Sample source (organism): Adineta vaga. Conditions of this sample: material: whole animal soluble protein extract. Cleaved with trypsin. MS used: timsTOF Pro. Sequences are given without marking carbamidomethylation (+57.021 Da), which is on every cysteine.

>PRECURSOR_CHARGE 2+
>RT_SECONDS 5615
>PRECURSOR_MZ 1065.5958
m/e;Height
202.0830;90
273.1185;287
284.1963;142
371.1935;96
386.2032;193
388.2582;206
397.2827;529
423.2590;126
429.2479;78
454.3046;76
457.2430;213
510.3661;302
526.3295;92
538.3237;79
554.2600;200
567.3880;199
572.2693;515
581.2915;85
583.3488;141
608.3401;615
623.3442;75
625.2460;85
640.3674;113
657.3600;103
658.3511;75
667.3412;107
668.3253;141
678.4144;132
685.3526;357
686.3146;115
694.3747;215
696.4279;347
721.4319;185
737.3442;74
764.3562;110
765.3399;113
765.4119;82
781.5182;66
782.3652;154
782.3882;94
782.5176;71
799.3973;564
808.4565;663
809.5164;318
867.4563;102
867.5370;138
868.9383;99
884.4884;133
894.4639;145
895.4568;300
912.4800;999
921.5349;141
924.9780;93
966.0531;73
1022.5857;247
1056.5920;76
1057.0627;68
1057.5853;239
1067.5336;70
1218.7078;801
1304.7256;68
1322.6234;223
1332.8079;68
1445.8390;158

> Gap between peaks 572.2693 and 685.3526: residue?
The spacing comes out at 113.0833. That corresponds to leucine or isoleucine (L/I), residue mass 113.0841.

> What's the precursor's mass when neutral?
The expression (m/z − 1.00728) × 2 evaluates to 2129.177 Da.

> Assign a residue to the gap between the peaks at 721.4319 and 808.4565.
The gap equals 87.0246 and corresponds to serine (S), which has a residue mass of 87.0320.

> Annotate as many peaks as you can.
y3 +LQK 388.2582, y5 +GY 608.3401, y6 +I 721.4319, y7 +S 808.4565, y8 +I 921.5349, y9 +T 1022.5857, y11 +PV 1218.7078, y13 +NL 1445.8390, b2 +SN 202.0830, b3 +A 273.1185, b4 +L 386.2032, b5 +A 457.2430, b6 +D 572.2693, b7 +L 685.3526, b8 +N 799.3973, b9 +L 912.4800, b6-H2O 554.2600, b7-H2O 667.3412, b7-NH3 668.3253, b8-NH3 782.3652, b9-H2O 894.4639, b9-NH3 895.4568, b13-H2O 1304.7256, a5 429.2479, a7 657.3600, a9 884.4884, p-H2O 2+ 1056.5920, internal ALAD 371.1935

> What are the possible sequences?
SNALADLNLPVTISIGYLQK
ID confidence: confident, 99%
Likely co-fragmented peptide: GIILIGEIGGNAEEAAAEYLK (2+, m/z 1066.07): b3 284.1963, b4 397.2827, y3 423.2590, b5 510.3661, b6 567.3880, y5 623.3442, y6 694.3747, b7 696.4279, y7 765.4119, b8 809.5164, y13 1322.6234